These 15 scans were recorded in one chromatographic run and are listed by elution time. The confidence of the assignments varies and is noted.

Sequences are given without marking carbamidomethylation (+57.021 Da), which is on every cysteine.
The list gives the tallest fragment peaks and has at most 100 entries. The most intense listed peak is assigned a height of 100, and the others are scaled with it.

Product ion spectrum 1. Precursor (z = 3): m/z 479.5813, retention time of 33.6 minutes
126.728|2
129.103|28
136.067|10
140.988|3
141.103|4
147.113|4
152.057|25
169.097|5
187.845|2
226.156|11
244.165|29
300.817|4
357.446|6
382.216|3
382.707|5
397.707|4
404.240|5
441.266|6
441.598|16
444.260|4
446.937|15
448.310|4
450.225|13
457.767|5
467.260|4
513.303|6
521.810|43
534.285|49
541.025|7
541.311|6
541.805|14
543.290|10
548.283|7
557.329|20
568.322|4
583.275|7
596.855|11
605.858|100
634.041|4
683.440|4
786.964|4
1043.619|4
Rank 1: unassigned

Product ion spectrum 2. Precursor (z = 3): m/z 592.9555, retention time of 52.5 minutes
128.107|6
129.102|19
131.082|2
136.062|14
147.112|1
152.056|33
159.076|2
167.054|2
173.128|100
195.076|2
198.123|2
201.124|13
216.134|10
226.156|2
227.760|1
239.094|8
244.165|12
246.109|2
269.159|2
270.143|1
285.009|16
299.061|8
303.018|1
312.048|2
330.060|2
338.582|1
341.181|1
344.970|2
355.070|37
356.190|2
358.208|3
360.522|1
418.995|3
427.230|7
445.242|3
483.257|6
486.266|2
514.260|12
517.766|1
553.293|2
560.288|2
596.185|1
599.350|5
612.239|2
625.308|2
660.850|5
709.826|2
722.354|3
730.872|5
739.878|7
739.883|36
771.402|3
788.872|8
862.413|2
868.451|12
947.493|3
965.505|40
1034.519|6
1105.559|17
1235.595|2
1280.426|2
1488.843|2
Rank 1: SISASKAS(ph)PPGDLQNPK (0.99)
Modified residues: phosphorylation on S8; Bond coverage: 9 of 16; Protein: DNA fragmentation factor subunit alpha (DFFA, O00273)
Assigned peaks: y1 +K 147.112, y2 +P 244.165, y3 +N 358.208, y4 +Q 486.266, y5 +L 599.350, y7 +GD 771.402, y8 +P 868.451, y9 +P 965.505, y9++ 483.257, y15++ 788.872, b2 +SI 201.124, y1-H2O 129.102, y2-H2O 226.156, y9-H2O 947.493, y10-H3PO4 1034.519, y10-H3PO4++ 517.766, y11-H3PO4 1105.559, y13-H3PO4++ 660.850, y15-H3PO4++ 739.883, b3-H2O 270.143, b4-H2O 341.181, a2 173.128, internal SA-CO 131.082, internal SA 159.076, internal SK-H2O 198.123, internal SK 216.134, internal SAS 246.109, internal LQN 356.190

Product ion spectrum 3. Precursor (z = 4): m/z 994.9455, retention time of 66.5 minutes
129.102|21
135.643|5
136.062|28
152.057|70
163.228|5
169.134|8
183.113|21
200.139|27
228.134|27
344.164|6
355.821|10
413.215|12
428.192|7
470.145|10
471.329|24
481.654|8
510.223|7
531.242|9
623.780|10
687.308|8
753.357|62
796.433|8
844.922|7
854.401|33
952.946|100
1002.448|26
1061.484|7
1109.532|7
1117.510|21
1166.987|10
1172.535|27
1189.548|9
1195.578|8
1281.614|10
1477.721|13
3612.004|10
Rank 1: QVPVM(ox)QGTGM(ox)QGASIQGGSQPGGFS(ph)PGQNQVTPQDHEK (0.90)
Modified residues: oxidation on M5, oxidation on M10 and phosphorylation on S25; Bond coverage: 8 of 37; Protein: Cleavage stimulation factor subunit 2 (CSTF2, P33240)
Assigned peaks: y3 +HEK 413.215, y6 +PQD 753.357, y7 +T 854.401, y10 +NQV 1195.578, y13 +PGQ 1477.721, b2 +QV 228.134, b10 1061.484, b11 +Q 1189.548, y1-H2O 129.102, y4-H2O 510.223, y18-H3PO4++ 952.946, y22-H3PO4++ 1117.510, y25-H3PO4++ 1281.614, b11-NH3 1172.535, a2 200.139, internal PVM(ox) 344.164, internal GQNQ 428.192

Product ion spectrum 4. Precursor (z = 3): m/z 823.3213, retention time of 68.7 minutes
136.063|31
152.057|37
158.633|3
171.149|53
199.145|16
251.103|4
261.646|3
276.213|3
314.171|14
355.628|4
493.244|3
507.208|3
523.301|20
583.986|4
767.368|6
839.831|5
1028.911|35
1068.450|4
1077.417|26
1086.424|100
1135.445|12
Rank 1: none found

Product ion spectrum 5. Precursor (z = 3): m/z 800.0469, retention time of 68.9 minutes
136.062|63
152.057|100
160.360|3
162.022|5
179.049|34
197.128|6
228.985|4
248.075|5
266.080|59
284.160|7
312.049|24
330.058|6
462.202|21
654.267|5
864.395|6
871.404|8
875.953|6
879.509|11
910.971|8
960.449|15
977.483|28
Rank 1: no confident match

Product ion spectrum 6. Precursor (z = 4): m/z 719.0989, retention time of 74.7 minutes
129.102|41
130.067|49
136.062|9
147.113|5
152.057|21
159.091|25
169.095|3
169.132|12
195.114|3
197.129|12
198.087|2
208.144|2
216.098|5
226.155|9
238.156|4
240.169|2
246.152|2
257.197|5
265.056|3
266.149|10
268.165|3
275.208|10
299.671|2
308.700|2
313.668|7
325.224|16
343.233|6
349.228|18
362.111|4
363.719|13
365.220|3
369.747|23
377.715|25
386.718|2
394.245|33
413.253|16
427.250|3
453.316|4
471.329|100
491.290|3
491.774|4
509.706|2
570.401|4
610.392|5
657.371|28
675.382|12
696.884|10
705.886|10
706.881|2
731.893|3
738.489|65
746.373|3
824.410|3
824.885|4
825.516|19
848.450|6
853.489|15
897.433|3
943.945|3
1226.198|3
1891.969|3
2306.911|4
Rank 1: not identified

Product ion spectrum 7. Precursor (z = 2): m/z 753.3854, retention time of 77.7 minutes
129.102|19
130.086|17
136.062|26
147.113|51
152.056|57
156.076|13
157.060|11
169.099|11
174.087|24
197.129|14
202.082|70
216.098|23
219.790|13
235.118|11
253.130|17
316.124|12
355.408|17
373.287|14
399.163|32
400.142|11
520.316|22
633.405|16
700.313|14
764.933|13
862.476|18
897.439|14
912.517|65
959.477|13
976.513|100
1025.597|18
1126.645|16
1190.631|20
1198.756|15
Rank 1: no peptide assigned

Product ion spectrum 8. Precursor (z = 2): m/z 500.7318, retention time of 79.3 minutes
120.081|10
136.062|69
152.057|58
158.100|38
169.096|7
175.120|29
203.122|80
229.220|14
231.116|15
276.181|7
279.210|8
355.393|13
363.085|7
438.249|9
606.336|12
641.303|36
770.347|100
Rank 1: MVEGFFDR (0.80)
Assigned peaks: y1 +R 175.120, y5 641.303, y6 +E 770.347, b2 +MV 231.116, a2 203.122, F immonium 120.081

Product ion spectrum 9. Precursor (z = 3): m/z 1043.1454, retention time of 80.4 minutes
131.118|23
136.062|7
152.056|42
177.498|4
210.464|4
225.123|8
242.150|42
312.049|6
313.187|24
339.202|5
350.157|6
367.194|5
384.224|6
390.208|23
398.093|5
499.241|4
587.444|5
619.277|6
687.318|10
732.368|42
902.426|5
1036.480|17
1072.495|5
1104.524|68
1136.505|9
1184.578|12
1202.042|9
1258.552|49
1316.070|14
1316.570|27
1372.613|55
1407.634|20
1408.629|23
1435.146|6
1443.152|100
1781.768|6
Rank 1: not identified

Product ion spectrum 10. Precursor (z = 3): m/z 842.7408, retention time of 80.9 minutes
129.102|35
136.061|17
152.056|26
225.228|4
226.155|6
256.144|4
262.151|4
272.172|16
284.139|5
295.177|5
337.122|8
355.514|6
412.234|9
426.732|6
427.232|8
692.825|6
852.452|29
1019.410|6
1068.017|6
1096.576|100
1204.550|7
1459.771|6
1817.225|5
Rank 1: KPS(ph)PSESPEPWKPFPAVSPEPR (0.65) / KPSPSES(ph)PEPWKPFPAVSPEPR (0.20)
These differ only in where the modification sits.
Protein: Chromosome alignment-maintaining phosphoprotein 1 (CHAMP1, Q96JM3)
Assigned peaks, taking the likeliest candidate: y2 +PR 272.172, y8 852.452, y8++ 426.732, y10 +PF 1096.576, b2 +KP 226.155, b9 1019.410, b3-H3PO4 295.177, b11-H3PO4 1204.550, internal PW-CO 256.144, internal PW 284.139, internal PWK 412.234

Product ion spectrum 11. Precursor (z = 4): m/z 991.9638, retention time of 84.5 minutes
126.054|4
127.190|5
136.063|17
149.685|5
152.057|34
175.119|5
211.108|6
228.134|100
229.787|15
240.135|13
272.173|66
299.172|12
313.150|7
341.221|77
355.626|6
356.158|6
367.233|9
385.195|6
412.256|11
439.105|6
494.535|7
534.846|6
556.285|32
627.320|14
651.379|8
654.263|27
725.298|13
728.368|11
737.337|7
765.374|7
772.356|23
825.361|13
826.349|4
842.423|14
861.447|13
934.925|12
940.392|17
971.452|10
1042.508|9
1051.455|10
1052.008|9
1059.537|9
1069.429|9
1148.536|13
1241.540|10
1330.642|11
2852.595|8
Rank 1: LNLAPAATTSNEPSGNNPPTHLSLDPTNAENTASQS(ph)PR (0.80) / LNLAPAATTSNEPSGNNPPTHLSLDPTNAENTAS(ph)QSPR (0.10)
These differ only in where the modification sits.
Protein: Death domain-associated protein 6 (DAXX, Q9UER7)
Assigned peaks, taking the likeliest candidate: y1 +R 175.119, y2 +P 272.173, y5 +SQS(ph) 654.263, y6 +A 725.298, y7 +T 826.349, y8 +N 940.392, y9 +E 1069.429, b2 +LN 228.134, b3 +L 341.221, b4 +A 412.256, b7 +PAA 651.379, y5-H3PO4 556.285, y6-H3PO4 627.320, y7-H3PO4 728.368, y8-H3PO4 842.423, y9-H3PO4 971.452, y10-H3PO4 1042.508, y19-NH3++ 1051.455, b2-NH3 211.108, internal APA 240.135, internal NLA 299.172, internal PTN 313.150, internal PSGN 356.158

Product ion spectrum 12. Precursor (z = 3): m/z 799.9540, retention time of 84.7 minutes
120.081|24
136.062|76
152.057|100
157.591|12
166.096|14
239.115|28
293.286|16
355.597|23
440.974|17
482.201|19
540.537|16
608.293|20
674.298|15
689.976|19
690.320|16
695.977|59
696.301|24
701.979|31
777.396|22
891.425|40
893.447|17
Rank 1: unknown

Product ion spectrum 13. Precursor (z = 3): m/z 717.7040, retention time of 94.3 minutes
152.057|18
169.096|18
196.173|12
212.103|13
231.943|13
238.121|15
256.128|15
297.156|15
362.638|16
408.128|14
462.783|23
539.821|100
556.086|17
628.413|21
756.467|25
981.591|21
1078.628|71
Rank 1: SS(ph)PAPNLAPASPGPAQLQLVR (0.60) / S(ph)SPAPNLAPASPGPAQLQLVR (0.15) / SSPAPNLAPAS(ph)PGPAQLQLVR (0.15)
These differ only in where the modification sits.
Protein: KN motif and ankyrin repeat domain-containing protein 3 (KANK3, Q6NY19)
Assigned peaks, taking the likeliest candidate: y5 628.413, y6 +Q 756.467, y8++ +PA 462.783, y9 +G 981.591, y10 +P 1078.628, y10++ 539.821, internal PA 169.096, internal PN 212.103, internal PAS 256.128, internal PAQ 297.156

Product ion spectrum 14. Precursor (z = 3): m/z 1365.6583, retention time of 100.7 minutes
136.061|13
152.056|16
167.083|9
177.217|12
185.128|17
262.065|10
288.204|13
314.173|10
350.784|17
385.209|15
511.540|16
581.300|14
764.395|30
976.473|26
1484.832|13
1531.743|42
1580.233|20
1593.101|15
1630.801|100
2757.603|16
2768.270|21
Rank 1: LAEAPSPAPTPSPTPVEDLGPQTSTSPGRLS(ph)PDFAEELR (0.15) / LAEAPSPAPTPS(ph)PTPVEDLGPQTSTSPGRLSPDFAEELR (0.15) / LAEAPSPAPTPSPTPVEDLGPQTSTS(ph)PGRLSPDFAEELR (0.15) / LAEAPSPAPTPSPT(ph)PVEDLGPQTSTSPGRLSPDFAEELR (0.05)
These differ only in where the modification sits.
Assigned peaks, taking the likeliest candidate: y2 +LR 288.204, y6 764.395, y8 +PD 976.473, b2 +LA 185.128, b3 +E 314.173, b4 +A 385.209, y29-H3PO4++ 1531.743, y31-H3PO4++ 1630.801

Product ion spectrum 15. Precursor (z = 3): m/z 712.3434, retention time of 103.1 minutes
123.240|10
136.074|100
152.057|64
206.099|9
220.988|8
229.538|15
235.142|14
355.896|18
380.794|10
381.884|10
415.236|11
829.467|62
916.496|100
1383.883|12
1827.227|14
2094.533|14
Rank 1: none found

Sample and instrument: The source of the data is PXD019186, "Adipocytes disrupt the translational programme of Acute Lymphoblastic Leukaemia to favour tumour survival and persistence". The sample derives from Homo sapiens. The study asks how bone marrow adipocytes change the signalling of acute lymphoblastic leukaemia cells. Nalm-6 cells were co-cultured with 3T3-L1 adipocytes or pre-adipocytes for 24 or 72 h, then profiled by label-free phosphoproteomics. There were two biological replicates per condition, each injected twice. Conditions of this sample: strain: Nalm-6; material: leukaemia cells isolated from co-culture; health: acute lymphoblastic leukaemia; medium: RPMI 1640 with 10% FBS; extract: phosphopeptides (TiO2 enrichment). Proteolysis: trypsin. Measured on Q Exactive.